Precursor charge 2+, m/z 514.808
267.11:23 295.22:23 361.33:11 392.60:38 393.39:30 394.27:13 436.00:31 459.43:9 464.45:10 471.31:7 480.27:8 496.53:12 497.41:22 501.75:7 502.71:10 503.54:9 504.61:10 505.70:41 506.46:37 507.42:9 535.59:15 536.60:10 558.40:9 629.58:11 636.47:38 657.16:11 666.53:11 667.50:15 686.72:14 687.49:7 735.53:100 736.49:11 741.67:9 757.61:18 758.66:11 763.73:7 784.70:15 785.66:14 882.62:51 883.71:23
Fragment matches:
459.43,y4
558.40,y5 +V
629.58,y6 +A
757.61,y7 +Q
436.00,y8^2+ +I
471.31,b5
882.62,b9
505.70,p-H2O^2+
758.66,y7 13C
883.71,b9 13C
Interpretation: SAIQAVQAIK
How sure: confident, 99%
Next best: -
PTMs: none
Formula: C45H81N13O14
Monoisotopic mass: 1027.6026 Da
Bonds covered: 6 of 9
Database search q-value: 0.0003
Precursor neutral mass: 1027.601 Da
Residues whose order the peaks leave open: S1-A2, Q7-I9

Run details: Sample organism: Selaginella moellendorffii. Recorded for this sample: run type: fraction series; material: green tissue; extract: native protein extract, size exclusion chromatography; fraction: SEC fraction 06. Cleaved with trypsin. These spectra were measured on Orbitrap Fusion Lumos. Fragment tolerance: 0.5 m/z.